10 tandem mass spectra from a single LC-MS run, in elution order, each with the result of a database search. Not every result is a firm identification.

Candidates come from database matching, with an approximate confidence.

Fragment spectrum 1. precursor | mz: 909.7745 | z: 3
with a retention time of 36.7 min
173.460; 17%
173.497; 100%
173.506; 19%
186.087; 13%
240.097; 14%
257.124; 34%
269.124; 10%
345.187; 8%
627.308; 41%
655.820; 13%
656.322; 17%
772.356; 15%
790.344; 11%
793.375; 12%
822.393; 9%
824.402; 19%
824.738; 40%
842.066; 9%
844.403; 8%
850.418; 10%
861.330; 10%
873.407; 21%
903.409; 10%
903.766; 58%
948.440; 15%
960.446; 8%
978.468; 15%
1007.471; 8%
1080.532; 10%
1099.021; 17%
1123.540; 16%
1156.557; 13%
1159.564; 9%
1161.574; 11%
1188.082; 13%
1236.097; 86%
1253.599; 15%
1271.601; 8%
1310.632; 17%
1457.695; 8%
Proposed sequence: QGAPGASGDRGPP[Oxidation]GPVGPP[Oxidation]GLTGPSGEP[Oxidation]GR
Est. probability: 0.35
Next best: none
Precursor neutral mass: 2726.302 Da
Peak labels:
b2 186.087
b3-NH3 240.097
b3 257.124
y3 345.187
y13++ 627.308
y14++ 655.820
y14++ M+1 656.322
y8 772.356
y27+++ 824.402
y27+++ M+1 824.738
y9 873.407
p-H2O+++ 903.766
y24++ 1123.540
y12 1156.557
y27++ 1236.097
y13 1253.599
y14 1310.632

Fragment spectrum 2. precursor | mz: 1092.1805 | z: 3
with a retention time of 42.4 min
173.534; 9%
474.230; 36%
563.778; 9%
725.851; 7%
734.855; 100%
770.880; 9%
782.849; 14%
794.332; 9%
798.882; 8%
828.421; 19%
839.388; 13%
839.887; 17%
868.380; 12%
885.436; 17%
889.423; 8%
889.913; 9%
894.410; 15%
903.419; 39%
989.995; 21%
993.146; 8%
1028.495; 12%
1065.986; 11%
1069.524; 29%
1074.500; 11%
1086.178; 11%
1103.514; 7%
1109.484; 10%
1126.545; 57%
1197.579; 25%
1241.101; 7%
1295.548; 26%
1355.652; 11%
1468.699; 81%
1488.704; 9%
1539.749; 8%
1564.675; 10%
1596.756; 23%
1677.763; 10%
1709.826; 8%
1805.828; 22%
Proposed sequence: none found
Precursor neutral mass: 3273.520 Da

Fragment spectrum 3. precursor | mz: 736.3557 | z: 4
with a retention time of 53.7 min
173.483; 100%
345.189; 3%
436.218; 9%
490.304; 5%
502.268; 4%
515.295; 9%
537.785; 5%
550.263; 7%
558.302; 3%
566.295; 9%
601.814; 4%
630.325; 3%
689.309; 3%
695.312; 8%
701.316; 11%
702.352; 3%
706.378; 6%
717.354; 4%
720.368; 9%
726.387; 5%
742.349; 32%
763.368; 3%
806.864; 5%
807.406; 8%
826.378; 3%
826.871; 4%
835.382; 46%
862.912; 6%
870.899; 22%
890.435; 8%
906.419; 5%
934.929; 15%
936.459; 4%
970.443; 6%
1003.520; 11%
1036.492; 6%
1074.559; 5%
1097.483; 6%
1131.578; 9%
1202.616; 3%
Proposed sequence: GPP[Oxidation]GPQGLP[Oxidation]GLAGAAGEP[Oxidation]GRDGNPGSDGLP[Oxidation]GR
Est. probability: 0.35
Next best: none
Precursor neutral mass: 2941.394 Da
Peak labels:
y3 345.189
y9++ 436.218
y5 515.295
b6 550.263
int(P[Oxidation]GPQGL) 566.295
y6 630.325
b8-H2O 702.352
y7 717.354
b8 720.368
y15++ 742.349
y16++ 806.864
y17-H2O++ 826.378
y17-NH3++ 826.871
y17++ 835.382
y18++ 870.899
b10 890.435
y19++ 906.419
y20++ 934.929
y21++ 970.443
b11 1003.520
b23++ 1036.492
b12 1074.559
b13 1131.578
b14 1202.616

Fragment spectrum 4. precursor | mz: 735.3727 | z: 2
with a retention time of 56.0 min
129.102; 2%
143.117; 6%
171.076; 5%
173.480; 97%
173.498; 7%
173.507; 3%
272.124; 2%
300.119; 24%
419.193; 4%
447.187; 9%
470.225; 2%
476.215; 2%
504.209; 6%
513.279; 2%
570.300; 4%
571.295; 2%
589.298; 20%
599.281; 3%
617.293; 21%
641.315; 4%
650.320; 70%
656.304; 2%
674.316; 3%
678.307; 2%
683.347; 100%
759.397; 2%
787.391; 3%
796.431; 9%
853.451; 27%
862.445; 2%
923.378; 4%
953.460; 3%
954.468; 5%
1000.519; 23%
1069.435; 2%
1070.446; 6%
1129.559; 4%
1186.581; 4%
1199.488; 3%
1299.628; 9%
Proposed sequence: GIP[Oxidation]GEFGLP[Oxidation]GP[Oxidation]AGPR
Est. probability: 0.35
Next best: GIP[Oxidation]GEFGLP[Oxidation]GPAGP[Oxidation]R - 0.35
The doubt is over which residue is modified.
Precursor neutral mass: 1468.731 Da
Peak labels, assuming the first:
a2 143.117
int(P[Oxidation]G) 171.076
int(P[Oxidation]GE) 300.119
int(P[Oxidation]GEF) 447.187
b5 470.225
int(P[Oxidation]GEFG) 504.209
y5 513.279
y6 570.300
a6 589.298
b6-H2O 599.281
b6 617.293
y13-H2O++ 641.315
y13++ 650.320
b7-H2O 656.304
b7 674.316
y7 683.347
b8 787.391
y8 796.431
y9 853.451
y10 1000.519
y11 1129.559
y12 1186.581
y13 1299.628

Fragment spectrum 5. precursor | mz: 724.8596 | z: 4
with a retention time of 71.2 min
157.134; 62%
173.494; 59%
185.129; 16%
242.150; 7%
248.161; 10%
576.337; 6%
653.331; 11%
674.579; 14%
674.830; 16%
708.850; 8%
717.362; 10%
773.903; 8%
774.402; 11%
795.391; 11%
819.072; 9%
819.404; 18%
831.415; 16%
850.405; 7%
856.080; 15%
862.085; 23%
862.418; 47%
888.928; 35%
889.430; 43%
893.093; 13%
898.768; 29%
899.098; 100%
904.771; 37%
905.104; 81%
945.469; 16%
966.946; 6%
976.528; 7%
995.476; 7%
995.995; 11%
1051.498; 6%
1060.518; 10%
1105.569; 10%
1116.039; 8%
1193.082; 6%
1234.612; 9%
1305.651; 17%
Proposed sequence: ALQEAHQQTLDDLQAEEDK[Carboxymethyl]VNTLTK
Est. probability: 0.70
Next best: none
Precursor neutral mass: 2895.409 Da
Peak labels:
a2 157.134
b2 185.129
int(LQ) 242.150
y2 248.161
y5 576.337
y11++ 653.331
y12-NH3++ 708.850
y12++ 717.362
y13++ 773.903
y13++ M+1 774.402
y20+++ 795.391
y21+++ 819.072
y21+++ M+1 819.404
y14++ 831.415
y22+++ 862.085
y22+++ M+1 862.418
y15++ 888.928
y15++ M+1 889.430
y23+++ 904.771
y23+++ M+1 905.104
y16++ 945.469
y8 976.528
y17++ 995.995
y9 1105.569
y10 1234.612
y11 1305.651

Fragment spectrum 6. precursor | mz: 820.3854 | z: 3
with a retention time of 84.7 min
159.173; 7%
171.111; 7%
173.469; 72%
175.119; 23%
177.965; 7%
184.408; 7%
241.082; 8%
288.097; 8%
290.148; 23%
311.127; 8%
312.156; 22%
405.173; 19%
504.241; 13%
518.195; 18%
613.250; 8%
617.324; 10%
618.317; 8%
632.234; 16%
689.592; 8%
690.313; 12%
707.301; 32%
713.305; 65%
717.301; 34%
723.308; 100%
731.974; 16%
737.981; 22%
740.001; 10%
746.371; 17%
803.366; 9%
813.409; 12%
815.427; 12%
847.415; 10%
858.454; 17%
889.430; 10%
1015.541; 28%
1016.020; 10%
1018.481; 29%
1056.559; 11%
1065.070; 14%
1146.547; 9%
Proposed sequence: IAQLEEELEEEQGNTELVN[Deamidated]DR
Est. probability: 0.99
Next best: none
Precursor neutral mass: 2458.134 Da
Peak labels:
y1 175.119
y2 290.148
y3 405.173
y4 504.241
y5 617.324
y6 746.371
b7 813.409
y7 847.415
y9 1018.481
y10 1146.547

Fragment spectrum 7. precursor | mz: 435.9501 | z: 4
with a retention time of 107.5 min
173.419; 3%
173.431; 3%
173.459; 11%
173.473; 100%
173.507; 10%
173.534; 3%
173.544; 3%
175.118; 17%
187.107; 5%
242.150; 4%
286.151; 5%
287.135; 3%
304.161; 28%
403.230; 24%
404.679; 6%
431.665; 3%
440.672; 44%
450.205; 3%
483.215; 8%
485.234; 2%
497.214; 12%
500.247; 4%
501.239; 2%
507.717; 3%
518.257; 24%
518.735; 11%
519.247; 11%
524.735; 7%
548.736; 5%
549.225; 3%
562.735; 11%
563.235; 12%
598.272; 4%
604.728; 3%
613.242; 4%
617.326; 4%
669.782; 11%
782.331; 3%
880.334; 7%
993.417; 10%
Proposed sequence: LQNEIEDLMVDVER, carrying a calcium ion in place of two protons (+37.947 Da) at an undetermined site
Est. probability: 0.90
Next best: none
Precursor neutral mass: 1739.771 Da
Peak labels:
y1 175.118
b2 242.150
y2-H2O 286.151
y2-NH3 287.135
y2 304.161
y3 403.230
b4 485.234
y4-H2O 500.247
y4 518.257
y9-H2O++ 563.235
y5 617.326
b7 880.334
b8 993.417

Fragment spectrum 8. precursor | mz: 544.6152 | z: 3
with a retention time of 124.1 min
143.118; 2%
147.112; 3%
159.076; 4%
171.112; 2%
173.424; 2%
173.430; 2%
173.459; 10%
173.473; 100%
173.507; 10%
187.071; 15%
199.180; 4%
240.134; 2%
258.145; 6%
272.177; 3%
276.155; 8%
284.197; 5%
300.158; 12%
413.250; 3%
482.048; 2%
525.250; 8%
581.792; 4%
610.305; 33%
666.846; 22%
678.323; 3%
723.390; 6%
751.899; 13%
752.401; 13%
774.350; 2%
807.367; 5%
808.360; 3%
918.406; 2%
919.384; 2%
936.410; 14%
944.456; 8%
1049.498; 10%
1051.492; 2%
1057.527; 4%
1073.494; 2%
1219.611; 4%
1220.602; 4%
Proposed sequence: Q[Deamidated]GLLAVIDAHDTSYK
Est. probability: 0.90
Next best: none
Precursor neutral mass: 1630.824 Da
Peak labels:
int(GL-CO) 143.118
y1 147.112
a2 159.076
int(GL) 171.112
b2 187.071
int(GLL) 284.197
b3 300.158
y9++ 525.250
y11++ 610.305
y12++ 666.846
y13++ 723.390
y14++ 751.899
y14++ M+1 752.401
y8-H2O 918.406
y8-NH3 919.384
y8 936.410
y9 1049.498
y11 1219.611

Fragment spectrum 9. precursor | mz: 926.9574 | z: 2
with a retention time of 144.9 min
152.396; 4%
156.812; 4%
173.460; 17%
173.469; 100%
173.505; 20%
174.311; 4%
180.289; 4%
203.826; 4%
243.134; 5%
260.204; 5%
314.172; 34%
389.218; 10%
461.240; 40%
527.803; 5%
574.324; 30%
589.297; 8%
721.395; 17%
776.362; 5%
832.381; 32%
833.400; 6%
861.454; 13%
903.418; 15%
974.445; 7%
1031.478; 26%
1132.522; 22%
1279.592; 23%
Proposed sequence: [Formyl]-TLAFLFTGAAGADAEAGGGK
Est. probability: 0.90
Next best: none
Precursor neutral mass: 1851.900 Da
Peak labels:
b2 243.134
b3 314.172
y5 389.218
b4 461.240
b5 574.324
y7 589.297
b6 721.395
y10 832.381
b8-H2O 861.454
y11 903.418
y13 1031.478
y14 1132.522
y15 1279.592

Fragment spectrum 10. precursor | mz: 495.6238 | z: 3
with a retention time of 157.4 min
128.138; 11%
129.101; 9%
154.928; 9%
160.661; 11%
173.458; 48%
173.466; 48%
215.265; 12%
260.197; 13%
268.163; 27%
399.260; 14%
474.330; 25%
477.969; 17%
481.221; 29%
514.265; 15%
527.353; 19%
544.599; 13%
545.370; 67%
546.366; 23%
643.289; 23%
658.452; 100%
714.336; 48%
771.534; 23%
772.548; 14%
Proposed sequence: DLEDLQILIK[Carboxymethyl]VK
Est. probability: 0.35
Next best: none
Precursor neutral mass: 1483.850 Da
Peak labels:
y1-H2O 129.101
int(IK[Carboxymethyl]V) 399.260
y4-H2O 527.353
y4 545.370
y5 658.452
b6 714.336
y6 771.534

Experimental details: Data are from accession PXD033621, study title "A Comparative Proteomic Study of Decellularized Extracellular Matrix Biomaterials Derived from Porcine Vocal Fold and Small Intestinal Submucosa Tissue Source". Sample species: Sus scrofa. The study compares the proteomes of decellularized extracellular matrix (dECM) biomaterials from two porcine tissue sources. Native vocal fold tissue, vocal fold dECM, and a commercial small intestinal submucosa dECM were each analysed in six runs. Recorded for this sample: material: vocal fold; treatment: decellularized. Protease for the digest: trypsin. The peptides were measured on Orbitrap Fusion.